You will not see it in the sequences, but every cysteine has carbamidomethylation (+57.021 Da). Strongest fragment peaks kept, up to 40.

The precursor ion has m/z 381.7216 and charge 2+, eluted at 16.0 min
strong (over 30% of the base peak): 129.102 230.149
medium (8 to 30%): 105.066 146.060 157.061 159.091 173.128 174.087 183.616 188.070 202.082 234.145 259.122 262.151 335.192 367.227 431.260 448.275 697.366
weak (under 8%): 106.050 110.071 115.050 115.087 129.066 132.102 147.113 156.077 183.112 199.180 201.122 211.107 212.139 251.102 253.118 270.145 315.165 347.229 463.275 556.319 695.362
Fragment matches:
m/z 335.192: y3
m/z 234.145: y2
m/z 174.087: a2
m/z 448.275: y4
m/z 202.082: b2
m/z 315.165: b3
m/z 106.050: y1
Sequence: NSLITKS
Assignment confidence: confident
Lower-ranked matches: none
Elemental formula: C32H59N9O12
Error: +0.4 ppm
Intensity explained: 19%
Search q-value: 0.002
Protein: Putative 2C-like protein phosphatase (PA4673.14, C6JW52)
Species: Pseudomonas aeruginosa
Neutral mass: 761.429 Da

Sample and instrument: Origin (species): Pseudomonas aeruginosa PAO1. Experimental condition: strain: MPAO1; extract: in-gel protease digest. Proteolytic enzyme: chymotrypsin. Instrument: Q Exactive HF.